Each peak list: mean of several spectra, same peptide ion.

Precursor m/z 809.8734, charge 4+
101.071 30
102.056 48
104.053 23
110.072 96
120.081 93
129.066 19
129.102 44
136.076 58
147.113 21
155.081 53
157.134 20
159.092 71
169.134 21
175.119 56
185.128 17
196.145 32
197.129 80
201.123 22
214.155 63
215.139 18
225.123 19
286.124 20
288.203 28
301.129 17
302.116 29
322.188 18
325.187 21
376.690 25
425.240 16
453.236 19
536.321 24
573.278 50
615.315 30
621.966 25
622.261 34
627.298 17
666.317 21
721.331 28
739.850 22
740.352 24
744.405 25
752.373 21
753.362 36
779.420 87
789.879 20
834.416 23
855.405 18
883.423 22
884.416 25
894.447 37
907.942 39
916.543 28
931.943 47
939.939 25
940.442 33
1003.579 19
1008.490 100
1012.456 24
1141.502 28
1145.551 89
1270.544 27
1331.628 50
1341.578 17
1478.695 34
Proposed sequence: QLDLYHMQEEAPGM(ox)VFWHNDGWTIFR (confidence 0.85)
Molecular formula: C148H206N38O41S2
Source protein: Threonine--tRNA ligase (thrS, P0A8M3)
Residues: 250-275
Interpreted peaks: y8 = 1008.490; Imm-H = 110.072; Imm-F = 120.081; y9 = 1145.551; y6 = 779.420; int. TI-H2O = 197.129; Imm-W = 159.092; a2 = 214.155; Imm-Y = 136.076; y1 = 175.119; int. PG = 155.081; y10 = 1331.628; y9++ = 573.278; Imm-E = 102.056; y15-CH4SO++ = 907.942; y7 = 894.447; b6-NH3 = 753.362; y11 = 1478.695; y15++ isotope = 940.442; a1 = 101.071; b5-H2O = 615.315; int. PGM(ox) = 302.116; b9-NH3 = 1141.502; b10-NH3 = 1270.544; b6-H2O++ = 376.690; y15++ = 939.939; y11++ isotope = 740.352; y4 = 536.321; b8-NH3 = 1012.456; Imm-M = 104.053; y11++ = 739.850; y10++ = 666.317; b6-H2O = 752.373; b2-NH3 = 225.123; b4-NH3 = 453.236; y2 = 322.188; int. TI = 215.139; int. YH = 301.129; b11-NH3 = 1341.578

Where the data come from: Organism(s): Escherichia coli. MS2 fragmentation method: HCD.